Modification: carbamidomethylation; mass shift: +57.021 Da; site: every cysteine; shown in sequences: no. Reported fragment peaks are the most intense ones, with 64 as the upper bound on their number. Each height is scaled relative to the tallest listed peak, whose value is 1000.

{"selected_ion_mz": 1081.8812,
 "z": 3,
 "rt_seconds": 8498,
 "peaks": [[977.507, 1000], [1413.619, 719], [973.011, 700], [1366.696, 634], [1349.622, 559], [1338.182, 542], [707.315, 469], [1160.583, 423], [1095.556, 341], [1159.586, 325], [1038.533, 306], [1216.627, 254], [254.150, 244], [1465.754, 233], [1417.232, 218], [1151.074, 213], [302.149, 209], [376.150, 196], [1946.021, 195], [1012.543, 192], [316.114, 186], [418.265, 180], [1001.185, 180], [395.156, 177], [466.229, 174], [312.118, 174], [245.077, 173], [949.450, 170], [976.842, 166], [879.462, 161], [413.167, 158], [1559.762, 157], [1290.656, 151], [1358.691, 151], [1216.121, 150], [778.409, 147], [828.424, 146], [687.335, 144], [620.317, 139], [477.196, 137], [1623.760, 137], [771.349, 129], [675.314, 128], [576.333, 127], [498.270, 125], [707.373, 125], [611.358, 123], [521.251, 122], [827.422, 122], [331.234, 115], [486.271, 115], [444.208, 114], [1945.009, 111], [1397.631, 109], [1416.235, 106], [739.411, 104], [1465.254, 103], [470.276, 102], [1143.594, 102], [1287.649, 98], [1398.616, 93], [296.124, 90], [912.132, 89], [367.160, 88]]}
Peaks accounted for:
973.011  y18(2+)
1366.696  y25(2+)
1338.182  y24(2+)
1095.556  y20(2+)
1159.586  y21(2+)
1038.533  y19(2+)
1216.627  y12-H2O
254.150  PVG internal
1151.074  y21-NH3(2+)
302.149  GPF internal
1946.021  y18 M+1
316.114  b3
418.265  y4
395.156  b4-H2O
245.077  b2
976.842  y27(3+)
879.462  y9
413.167  b4
1216.121  y22(2+)
778.409  y8
576.333  y6
498.270  PVGPF internal
707.373  y7
611.358  PVGPFL internal
331.234  y3
486.271  PFLQ internal
1945.009  y18
1416.235  y26(2+)
Suggested sequence: EDAPVGPFLQNMPSEQIRNQLTAMSASLAK
Probability correct: 0.99
Chemical formula: C139H227N39O46S2
Monoisotopic mass: 3242.6064 Da
Precursor error: +4.7 ppm
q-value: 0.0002
Protein match: Eukaryotic translation initiation factor 3 subunit A (EIF3A, A0A671XTV4)
Protein positions: 503-532
Measured neutral mass: 3242.622 Da

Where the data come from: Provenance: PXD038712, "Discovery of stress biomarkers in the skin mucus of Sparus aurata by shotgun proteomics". In terms of species, the sample is from Sparus aurata. The sample was digested using trypsin. The peptides were measured on Q Exactive.